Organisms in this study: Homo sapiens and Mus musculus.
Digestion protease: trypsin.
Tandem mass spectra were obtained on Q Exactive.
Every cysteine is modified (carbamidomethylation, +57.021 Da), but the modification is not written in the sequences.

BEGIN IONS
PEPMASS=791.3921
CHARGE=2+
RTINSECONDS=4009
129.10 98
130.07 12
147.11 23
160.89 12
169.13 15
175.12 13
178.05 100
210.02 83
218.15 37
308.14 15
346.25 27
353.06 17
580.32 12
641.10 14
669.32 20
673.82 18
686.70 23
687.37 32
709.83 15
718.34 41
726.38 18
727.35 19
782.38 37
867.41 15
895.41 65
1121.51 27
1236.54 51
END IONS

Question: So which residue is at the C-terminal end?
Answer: K, that is, lysine.

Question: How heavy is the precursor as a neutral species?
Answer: A neutral mass of 1580.770 Da follows from (m/z − 1.00728) × 2.

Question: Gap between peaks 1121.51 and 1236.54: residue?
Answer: The separation is 115.03, consistent with aspartate (D) at residue mass 115.03.

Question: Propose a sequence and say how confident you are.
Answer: MAFRYPEPEDKAK
Confidence: firm, 99%
Other candidates: nothing close

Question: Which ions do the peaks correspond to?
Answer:
- 129.10: y1-H2O
- 147.11: y1
- 218.15: y2
- 346.25: y3
- 669.32: b5
- 687.37: y6
- 709.83: b12-NH3(2+)
- 718.34: b12(2+)
- 782.38: precursor-H2O(2+)
- 895.41: b7
- 1121.51: b9
- 1236.54: b10

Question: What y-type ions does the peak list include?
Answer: y1, y2, y3 and y6.

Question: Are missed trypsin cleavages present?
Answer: Yes, 2; the enzyme did not cut after R4 and K11.

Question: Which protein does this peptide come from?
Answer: NAD-dependent malic enzyme, mitochondrial (ME2, P23368, Homo sapiens), residues 539 to 551.

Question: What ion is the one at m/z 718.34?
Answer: That's b12(2+) at m/z 718.34, in other words the first 12 residues (MAFRYPEPEDKA), charge 2+.